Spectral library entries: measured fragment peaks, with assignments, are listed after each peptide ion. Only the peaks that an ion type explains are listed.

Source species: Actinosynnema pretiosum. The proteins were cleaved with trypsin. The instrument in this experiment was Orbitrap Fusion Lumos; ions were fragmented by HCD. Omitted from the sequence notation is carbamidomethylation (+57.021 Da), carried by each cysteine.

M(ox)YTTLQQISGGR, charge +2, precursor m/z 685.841
136.076 272 Imm-Y
158.093 240 y1-NH3
175.119 464 y1
215.113 124 y2-NH3
232.141 107 y2
242.150 217 internal LQ
247.107 620 b2-CH4SO
257.125 212 internal QQ
272.135 117 y3-NH3
283.110 999 a2
289.162 153 y3
311.104 584 b2
348.157 236 b3-CH4SO
359.167 256 y4-NH3
370.207 136 internal LQQ
376.196 559 y4
394.142 170 b3-H2O
412.153 145 b3
444.242 87 internal TTLQ
489.279 472 y5
599.329 118 y6-H2O
600.317 194 y6-NH3
617.335 436 y6
727.386 117 y7-H2O
728.375 242 y7-NH3
745.393 829 y7
858.480 558 y8
959.524 827 y9
1042.561 93 y10-H2O
1060.570 896 y10
1223.635 145 y11
Probability: 99%

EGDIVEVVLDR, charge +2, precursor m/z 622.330
102.055 82 a1
158.092 137 y1-NH3
169.060 164 b2-H2O
175.119 741 y1
185.165 76 internal IV-CO
187.071 73 b2
201.123 269 internal DI-CO
213.159 78 internal IV
229.117 353 internal DI
273.119 146 y2-NH3
284.087 533 b3-H2O
286.138 70 internal GDI
290.145 131 y2
302.097 377 b3
328.185 292 internal DIV
386.202 185 y3-NH3
397.170 127 b4-H2O
403.230 125 y3
427.255 77 internal VEVV
502.299 348 y4
601.367 453 y5
712.399 169 y6-H2O
730.409 989 y6
829.476 999 y7
942.554 182 y8
Probability: 99%

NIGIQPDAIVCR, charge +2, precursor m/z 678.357
101.071 109 Imm-Q
143.118 147 internal IG-CO
158.092 87 y1-NH3
171.112 66 internal IG
175.118 374 y1
200.139 701 a2
211.107 164 b2-NH3
213.087 81 internal PD
226.119 113 internal QP
228.134 891 b2
260.106 62 internal VC
268.128 104 b3-NH3
284.123 324 internal PDA
285.155 462 b3
318.121 222 y2-NH3
335.148 117 y2
397.207 184 internal PDAI
417.190 103 y3-NH3
434.218 149 y3
470.735 93 y8-H2O^2+
496.277 68 internal PDAIV
547.303 85 y4
618.338 918 y5
716.337 72 y6-NH3
733.365 211 y6
813.393 82 y7-NH3
830.417 999 y7
940.465 82 y8-H2O
941.455 202 y8-NH3
958.480 245 y8
1071.561 60 y9
1111.554 59 y10-NH3
1128.581 450 y10
Probability: 99%

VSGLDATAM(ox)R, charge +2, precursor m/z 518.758
112.086 34 Imm-R-NH3
158.092 58 y1-NH3
159.112 269 a2
169.097 124 b2-H2O
175.119 226 y1
187.107 121 b2
226.118 417 b3-H2O
244.129 95 b3
258.156 70 y2-CH4SO
270.107 66 internal DAT-H2O
286.140 99 internal GLD
288.120 55 internal DAT
305.128 31 y2-NH3
359.156 34 internal DATA
373.171 75 internal SGLD
393.192 62 y3
430.239 287 y4-CH4SO
494.238 115 y4
501.277 946 y5-CH4SO
565.274 186 y5
616.304 999 y6-CH4SO
680.303 194 y6
729.385 106 y7-CH4SO
786.409 557 y8-CH4SO
850.404 37 y8
873.440 716 y9-CH4SO
937.434 44 y9
Probability: 99%

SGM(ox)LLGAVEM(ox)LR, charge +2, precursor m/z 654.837
145.061 23 b2
158.092 31 y1-NH3
175.119 109 y1
228.098 59 b3-CH4SO
228.134 27 internal GAV
271.176 38 y2-NH3
274.085 38 b3-H2O
288.202 45 y2
292.095 466 b3
318.148 21 internal GM(ox)L
341.181 34 b4-CH4SO
357.176 22 internal GAVE
371.239 90 y3-CH4SO
374.213 17 internal M(ox)LL
377.185 50 a4
387.171 18 b4-H2O
405.179 72 b4
435.240 25 y3
454.266 38 b5-CH4SO
500.283 62 y9-H2O^2+
564.276 34 y4
599.351 100 y5-CH4SO
663.348 41 y5
670.387 116 y6-CH4SO
727.409 999 y7-CH4SO
734.384 30 y6
791.407 217 y7
840.492 458 y8-CH4SO
904.492 77 y8
953.576 209 y9-CH4SO
1017.575 24 y9
Probability: 99%

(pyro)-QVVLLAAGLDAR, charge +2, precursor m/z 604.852
101.070 30 Imm-Q
112.087 39 Imm-R-NH3
175.119 169 y1
199.180 101 internal LL-CO
200.103 45 internal AAG
227.175 60 internal LL
229.129 54 y2-NH3
246.155 999 y2
282.180 131 a3
310.175 531 b3
344.156 46 y3-NH3
357.177 63 internal AGLD
423.260 341 b4
531.286 266 y5
602.323 428 y6
656.338 53 y7-NH3
673.360 835 y7
786.445 449 y8
899.527 93 y9
Probability: 99%